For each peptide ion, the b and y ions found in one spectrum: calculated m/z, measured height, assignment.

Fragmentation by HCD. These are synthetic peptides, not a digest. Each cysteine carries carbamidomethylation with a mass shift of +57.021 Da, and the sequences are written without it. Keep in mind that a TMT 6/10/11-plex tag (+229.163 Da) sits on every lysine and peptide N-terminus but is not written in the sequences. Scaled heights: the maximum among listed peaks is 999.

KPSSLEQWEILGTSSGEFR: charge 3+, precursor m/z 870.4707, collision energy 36
175.1190	110	y1
294.2177	60	b1 2+
322.1874	200	y2
386.2601	30	b3 2+
429.7761	120	b4 2+
486.3181	110	b5 2+
508.2514	30	y4
550.8394	460	b6 2+
587.4281	260	b1
595.2834	50	y5
614.8687	899	b7 2+
682.3155	100	y6
707.9084	300	b8 2+
771.5129	10	b3
772.4297	999	b9 2+
783.3632	130	y7
828.9717	230	b10 2+
840.3846	739	y8
858.5449	40	b4
885.5137	50	b11 2+
914.0245	20	b12 2+
953.4687	589	y9
964.5483	10	b13 2+
971.6290	50	b5
1066.5527	360	y10
1100.6716	170	b6
1195.5953	300	y11
1218.1466	20	b18 2+
1228.7301	180	b7
1381.6747	160	y12
1414.8094	40	b8
1509.7333	40	y13
1543.8521	40	b9
1638.7759	20	y14

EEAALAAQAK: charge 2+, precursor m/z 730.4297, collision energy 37
359.2128	420	b1
376.2757	480	y1
447.3128	450	y2
488.2554	619	b2
559.2925	629	b3
575.3714	310	y3
630.3297	999	b4
646.4086	420	y4
717.4457	440	y5
743.4137	689	b5
814.4508	569	b6
830.5297	180	y6
885.4879	320	b7
901.5668	150	y7
972.6039	140	y8
1013.5465	190	b8
1084.5836	90	b9
1101.6465	110	y9

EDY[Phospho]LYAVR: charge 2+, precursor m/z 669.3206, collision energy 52
175.1190	879	y1
274.1874	150	y2
345.2245	110	y3
359.2128	210	b1
474.2397	999	b2
508.2878	50	y4
621.3719	20	y5
717.2694	330	b3
830.3535	80	b4
864.4016	20	y6
993.4168	10	b5

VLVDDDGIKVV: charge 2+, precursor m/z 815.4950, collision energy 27
329.2386	500	b1
442.3227	260	b2
541.3911	290	b3
574.4125	140	y3
656.4180	420	b4
687.4966	30	y4
707.4213	569	b9 2+
744.5181	599	y5
756.9555	999	b10 2+
771.4450	330	b5
859.5450	340	y6
886.4719	529	b6
974.5720	280	y7
1089.5989	210	y8
1188.6674	110	y9
1301.7513	210	y10

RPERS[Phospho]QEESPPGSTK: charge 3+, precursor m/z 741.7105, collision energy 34
359.7185	210	y5 2+
376.2757	190	y1
384.7375	340	b4 2+
386.2713	529	b1
408.2448	999	y6 2+
451.7609	30	y7 2+
477.3234	110	y2
532.2660	20	b6 2+
564.3555	80	y3
596.7873	170	b7 2+
621.3769	130	y4
661.3086	270	b8 2+
704.8246	180	b9 2+
718.4297	629	y5
806.3825	50	y12 2+
815.4824	799	y6
902.5145	290	y7
919.4302	120	y14 2+
1031.5570	80	y8

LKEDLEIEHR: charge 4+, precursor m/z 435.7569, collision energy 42
156.5926	20	y2 2+
175.1190	190	y1
312.1779	210	y2
343.2543	30	b1
350.7597	100	b2 2+
415.2810	110	b3 2+
441.2205	120	y3
472.7945	999	b4 2+
529.3365	60	b5 2+
554.3045	90	y4
593.8578	50	b6 2+
683.3471	20	y5
944.5817	10	b4

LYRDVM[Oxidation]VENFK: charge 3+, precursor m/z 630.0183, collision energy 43
331.7130	182	b3 2+
343.2543	726	b1
376.2757	999	y1
389.2265	620	b4 2+
438.7607	61	b5 2+
506.3176	409	b2
523.3442	439	y2
637.3871	242	y3
662.4187	76	b3
766.4297	182	y4
777.4457	182	b4
865.4981	76	y5
876.5141	121	b5

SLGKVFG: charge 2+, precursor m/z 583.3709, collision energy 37
223.1077	80	y2
317.2022	889	b1
322.1761	10	y3
422.7865	839	b4 2+
430.2863	420	b2
472.3207	999	b5 2+
487.3078	180	b3
545.8549	609	b6 2+
679.4340	80	y4
736.4555	380	y5
844.5657	20	b4
849.5396	290	y6

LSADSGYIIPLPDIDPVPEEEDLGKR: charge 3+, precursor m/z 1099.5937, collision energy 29
175.1190	20	y1
343.2543	30	b1
351.7448	130	y4 2+
409.2583	20	y5 2+
430.2863	20	b2
473.7796	30	y6 2+
501.3234	20	b3
616.3503	110	b4
651.3486	360	y9 2+
700.8828	10	y10 2+
702.4824	80	y4
703.3824	30	b5
749.4092	999	y11 2+
760.4039	110	b6
806.9226	50	y12 2+
817.5093	20	y5
863.4647	110	y13 2+
923.4672	360	b7
946.5519	20	y6
969.5045	270	y15 2+
1026.0465	20	y16 2+
1036.5513	509	b8
1074.5729	270	y17 2+
1075.5945	70	y7
1131.1150	50	y18 2+
1149.6353	699	b9
1187.6570	10	y19 2+
1204.6371	10	y8
1246.6881	20	b10
1301.6898	310	y9
1341.2155	30	y22 2+
1359.7721	170	b11
1400.7583	20	y10
1477.7634	10	y25 2+
1497.8110	270	y11
1571.8518	60	b13
1612.8380	60	y12
1725.9220	20	y13
1799.9629	120	b15
1840.9490	10	y14
1938.0017	80	y15
1996.0840	10	b17

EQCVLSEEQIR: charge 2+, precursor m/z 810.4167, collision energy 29
175.1190	859	y1
288.2030	90	y2
359.2128	999	b1
416.2616	569	y3
487.2714	430	b2
545.3042	779	y4
647.3020	280	b3
674.3468	90	y5
746.3704	749	b4
761.3788	470	y6
859.4545	909	b5
874.4629	490	y7
946.4865	350	b6
973.5313	350	y8
1075.5292	789	b7
1133.5619	440	y9
1204.5718	639	b8
1261.6205	719	y10
1332.6302	509	b9
1445.7144	490	b10

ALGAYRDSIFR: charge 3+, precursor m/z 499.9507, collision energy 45
175.1190	939	y1
301.2073	559	b1
322.1874	190	y2
397.2194	20	y6 2+
414.2914	340	b2
431.2608	50	b6 2+
435.2714	90	y3
471.3128	999	b3
478.7511	10	y7 2+
488.7743	270	b7 2+
522.3035	559	y4
532.2903	190	b8 2+
542.3500	569	b4
542.7803	30	y9 2+
588.8323	30	b9 2+
599.3224	30	y10 2+
637.3304	300	y5
662.3666	20	b10 2+
705.4133	100	b5
976.5413	10	b7

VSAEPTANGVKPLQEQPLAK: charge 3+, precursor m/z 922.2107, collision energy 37
329.2386	599	b1
376.2757	999	y1
416.2707	266	b2
447.3128	333	y2
487.3078	266	b3
616.3503	799	b4
657.4497	866	y4
756.9429	599	b11 2+
785.5082	133	y5
805.5057	200	y10 2+
814.4508	67	b6
862.0114	133	b13 2+
883.5507	133	y12 2+
885.4879	133	b7
914.5508	200	y6
926.0406	67	b14 2+
940.5721	200	y13 2+
990.5620	133	b15 2+
999.5308	133	b8
1042.6094	133	y7
1054.5912	133	b16 2+
1056.5522	133	b9
1075.1409	266	y16 2+
1155.6207	133	b10
1218.6968	67	y19 2+
1252.7462	466	y9
1512.8787	67	b11

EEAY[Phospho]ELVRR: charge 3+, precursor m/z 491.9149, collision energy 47
166.1137	50	y2 2+
175.1190	999	y1
215.6479	130	y3 2+
272.1899	150	y4 2+
331.2201	220	y2
336.7112	50	y5 2+
359.2128	440	b1
430.2885	40	y3
458.2260	30	y6 2+
488.2554	839	b2
493.7446	40	y7 2+
543.3726	30	y4
559.2925	589	b3
650.3128	20	b8 2+
672.4152	20	y5
802.3221	110	b4
931.3647	70	b5
986.4819	20	y7

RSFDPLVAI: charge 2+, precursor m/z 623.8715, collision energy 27
132.1019	50	y1
203.1390	170	y2
302.2074	50	y3
368.2030	599	b4 2+
386.2713	10	b1
416.7294	30	b5 2+
473.2714	280	b6 2+
512.3442	400	y5
522.8056	999	b7 2+
558.3242	819	b8 2+
620.3718	10	b3
735.3987	500	b4
945.5355	80	b6
1044.6040	90	b7
1115.6411	20	b8